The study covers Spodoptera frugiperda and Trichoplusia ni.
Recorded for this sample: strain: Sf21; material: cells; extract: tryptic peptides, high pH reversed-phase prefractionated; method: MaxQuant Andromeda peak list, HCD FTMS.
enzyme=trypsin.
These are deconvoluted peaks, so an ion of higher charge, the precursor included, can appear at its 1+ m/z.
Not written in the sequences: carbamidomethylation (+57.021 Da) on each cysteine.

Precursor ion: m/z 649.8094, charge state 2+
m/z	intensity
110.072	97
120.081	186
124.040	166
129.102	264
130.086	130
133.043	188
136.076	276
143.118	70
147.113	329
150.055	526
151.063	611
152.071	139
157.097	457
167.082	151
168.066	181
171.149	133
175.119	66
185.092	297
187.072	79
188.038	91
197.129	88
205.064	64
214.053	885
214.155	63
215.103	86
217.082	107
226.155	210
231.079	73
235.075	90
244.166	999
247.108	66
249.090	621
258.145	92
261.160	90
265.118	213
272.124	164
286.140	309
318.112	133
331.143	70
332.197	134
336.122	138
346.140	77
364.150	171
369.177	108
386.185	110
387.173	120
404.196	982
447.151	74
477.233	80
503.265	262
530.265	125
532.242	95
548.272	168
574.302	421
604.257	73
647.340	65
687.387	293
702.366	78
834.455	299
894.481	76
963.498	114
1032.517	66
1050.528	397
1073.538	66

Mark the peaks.
y1 +K	147.113
y2 +P	244.166
y3 +C	404.196
y4 +V	503.265
y5 +A	574.302
y6 +L	687.387
y7 +F	834.455
y8 +E	963.498
y9 +S	1050.528
b2 +TM[+15.9949]	249.090
b3 +S	336.122
y1-H2O	129.102
y1-NH3	130.086
y2-H2O	226.155
y3-H2O	386.185
y3-NH3	387.173
y9-H2O	1032.517
b2-CH4SO	185.092
b2-H2O	231.079
b3-CH4SO	272.124
b3-H2O	318.112
b4-H2O	447.151
internal SE	217.082
internal M[+15.9949]S	235.075
internal FL	261.160
internal AVC	331.143
internal FLA	332.197
internal SEF-H2O	346.140
internal SEF	364.150
internal SEFL	477.233
immonium F	120.081
immonium C(cam)	133.043

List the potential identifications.
TM[+15.9949]SEFLAVCPK (99%)

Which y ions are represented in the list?
y1, y2, y3, y4, y5, y6, y7, y8 and y9.

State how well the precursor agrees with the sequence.
-0.3 ppm, based on a calculated m/z of 649.8096.